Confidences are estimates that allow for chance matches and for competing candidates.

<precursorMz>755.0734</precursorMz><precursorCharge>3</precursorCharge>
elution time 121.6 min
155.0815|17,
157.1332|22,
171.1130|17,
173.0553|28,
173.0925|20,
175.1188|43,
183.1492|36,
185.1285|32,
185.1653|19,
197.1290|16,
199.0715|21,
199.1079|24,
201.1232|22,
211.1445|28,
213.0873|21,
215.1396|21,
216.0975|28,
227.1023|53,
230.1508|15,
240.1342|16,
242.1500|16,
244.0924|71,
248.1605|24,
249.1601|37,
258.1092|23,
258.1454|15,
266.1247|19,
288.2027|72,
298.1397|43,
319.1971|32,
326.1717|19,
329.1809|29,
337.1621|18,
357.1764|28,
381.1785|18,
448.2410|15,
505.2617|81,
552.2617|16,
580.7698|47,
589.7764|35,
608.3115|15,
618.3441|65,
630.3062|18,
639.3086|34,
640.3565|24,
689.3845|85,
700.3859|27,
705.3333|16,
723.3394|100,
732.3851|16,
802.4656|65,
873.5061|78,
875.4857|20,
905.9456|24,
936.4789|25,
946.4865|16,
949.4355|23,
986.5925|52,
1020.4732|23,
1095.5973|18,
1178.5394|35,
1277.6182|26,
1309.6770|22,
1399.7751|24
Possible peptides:
1. AGHAGTLDPEATGVLAIALGEATK - good
Mods: none; Elemental formula: C98H163N27O34; Share of listed intensity explained: 67%; Bond coverage: 16 of 23; Source protein: tRNA pseudouridine synthase B (truB, Q5LLT4); Organism: Ruegeria pomeroyi; Precursor neutral mass: 2262.198 Da
Assigned peaks:
155.0815|17 <int(AT-H2O)>,
157.1332|22 <int(LA-CO)>,
171.1130|17 <int(LG)>,
173.0553|28 <unassigned>,
173.0925|20 <int(AT)>,
175.1188|43 <unassigned>,
183.1492|36 <unassigned>,
185.1285|32 <int(LA)>,
185.1653|19 <unassigned>,
197.1290|16 <int(TL-H2O)>,
199.0715|21 <unassigned>,
199.1079|24 <int(PE-CO)>,
201.1232|22 <unassigned>,
211.1445|28 <unassigned>,
213.0873|21 <int(DP)>,
215.1396|21 <int(TL)>,
216.0975|28 <unassigned>,
227.1023|53 <int(PE)>,
230.1508|15 <y2-H2O>,
240.1342|16 <int(TGV-H2O)>,
242.1500|16 <int(ALG)>,
244.0924|71 <unassigned>,
248.1605|24 <y2>,
249.1601|37 <unassigned>,
258.1092|23 <int(GEA)>,
258.1454|15 <int(TGV)>,
266.1247|19 <b3>,
288.2027|72 <unassigned>,
298.1397|43 <int(PEA)>,
319.1971|32 <y3>,
326.1717|19 <int(LDP)>,
329.1809|29 <int(ATGV)>,
337.1621|18 <b4>,
357.1764|28 <unassigned>,
381.1785|18 <unassigned>,
448.2410|15 <y4>,
505.2617|81 <y5>,
552.2617|16 <b12-H2O 2+>,
580.7698|47 <b13-H2O 2+>,
589.7764|35 <b13 2+>,
608.3115|15 <b7>,
618.3441|65 <y6>,
630.3062|18 <b14-H2O 2+>,
639.3086|34 <b14 2+>,
640.3565|24 <unassigned>,
689.3845|85 <y7>,
700.3859|27 <unassigned>,
705.3333|16 <b8-H2O>,
723.3394|100 <b8>,
732.3851|16 <unassigned>,
802.4656|65 <y8>,
873.5061|78 <y9>,
875.4857|20 <unassigned>,
905.9456|24 <unassigned>,
936.4789|25 <unassigned>,
946.4865|16 <unassigned>,
949.4355|23 <b10>,
986.5925|52 <y10>,
1020.4732|23 <b11>,
1095.5973|18 <unassigned>,
1178.5394|35 <b13>,
1277.6182|26 <b14>,
1309.6770|22 <unassigned>,
1399.7751|24 <unassigned>

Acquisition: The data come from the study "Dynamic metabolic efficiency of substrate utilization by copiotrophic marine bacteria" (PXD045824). Organisms in this study: Alteromonas macleodii and Ruegeria pomeroyi DSS-3. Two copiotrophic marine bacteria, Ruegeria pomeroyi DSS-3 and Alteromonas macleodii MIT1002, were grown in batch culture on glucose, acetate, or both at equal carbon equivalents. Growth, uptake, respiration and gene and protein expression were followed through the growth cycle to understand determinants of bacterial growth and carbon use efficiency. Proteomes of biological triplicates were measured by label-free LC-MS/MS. The sample: strain: DSS-3; material: cells; medium: acetate. Proteins were digested with trypsin. Mass spectrometer used: Orbitrap Fusion.